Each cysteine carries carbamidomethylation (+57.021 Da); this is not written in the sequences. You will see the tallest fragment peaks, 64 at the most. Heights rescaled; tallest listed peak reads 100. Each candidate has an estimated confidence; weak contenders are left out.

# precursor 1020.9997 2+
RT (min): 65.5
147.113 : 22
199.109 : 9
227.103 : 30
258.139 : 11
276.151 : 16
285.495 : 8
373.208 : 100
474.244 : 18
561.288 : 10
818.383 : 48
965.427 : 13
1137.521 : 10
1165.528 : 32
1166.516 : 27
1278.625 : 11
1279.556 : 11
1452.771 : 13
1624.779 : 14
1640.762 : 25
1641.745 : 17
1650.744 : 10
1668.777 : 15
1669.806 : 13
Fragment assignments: y1 = 147.113; y2 = 276.151; y3 = 373.208; y5 = 561.288; b7 = 818.383; b10 = 1165.528; b11 = 1278.625; b15 = 1668.777; int. TP = 199.109; int. PE = 227.103
Proposed peptide: RNMTSLDFAEITTSTPEK (probable, 90%)
Elemental formula: C86H141N23O32S; Bonds covered: 7 of 17; Measured neutral mass: 2039.985 Da; Order taken from the database: R1-D7, F8-E10, S14-T15

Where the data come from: The sample material stems from Streptococcus pneumoniae TIGR4. Sample conditions: strain: TIGR4; material: purified 70S ribosome; genotype: wild type; extract: in-gel trypsin digest, three gel slices. Digest: trypsin. Mass spectrometer: Q Exactive HF.